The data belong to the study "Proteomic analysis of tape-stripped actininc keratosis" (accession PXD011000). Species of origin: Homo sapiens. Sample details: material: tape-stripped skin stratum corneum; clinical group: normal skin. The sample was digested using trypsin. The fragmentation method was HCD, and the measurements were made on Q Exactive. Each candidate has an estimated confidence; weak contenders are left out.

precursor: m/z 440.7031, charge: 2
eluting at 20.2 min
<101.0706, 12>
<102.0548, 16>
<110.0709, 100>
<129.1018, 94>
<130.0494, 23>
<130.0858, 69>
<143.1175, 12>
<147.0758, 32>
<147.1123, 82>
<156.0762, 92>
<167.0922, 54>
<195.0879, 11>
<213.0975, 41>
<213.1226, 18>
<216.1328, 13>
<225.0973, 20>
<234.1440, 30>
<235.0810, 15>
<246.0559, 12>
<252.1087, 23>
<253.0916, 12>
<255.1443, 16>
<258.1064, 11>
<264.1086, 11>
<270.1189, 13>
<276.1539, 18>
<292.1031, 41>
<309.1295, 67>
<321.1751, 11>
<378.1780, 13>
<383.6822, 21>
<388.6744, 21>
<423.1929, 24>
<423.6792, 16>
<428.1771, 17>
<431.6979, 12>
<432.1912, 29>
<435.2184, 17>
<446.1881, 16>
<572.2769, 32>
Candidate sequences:
* NH[+57.0215]HNSSK [possible, 60%]
* [+57.0215]-NHHNSSK [unlikely, 10%]
The peaks do not settle the modification site.
Precursor neutral mass: 879.392 Da
Fragment matches (best match): {"110.0709": "H immonium", "129.1018": "y1-H2O", "130.0858": "y1-NH3", "147.1123": "y1", "216.1328": "y2-H2O", "234.1440": "y2", "252.1087": "int HN", "292.1031": "b2-NH3", "309.1295": "b2", "321.1751": "y3", "383.6822": "y6^2", "428.1771": "b3-H2O", "431.6979": "prec-H2O^2", "432.1912": "prec-NH3^2", "435.2184": "y4", "446.1881": "b3", "572.2769": "y5"}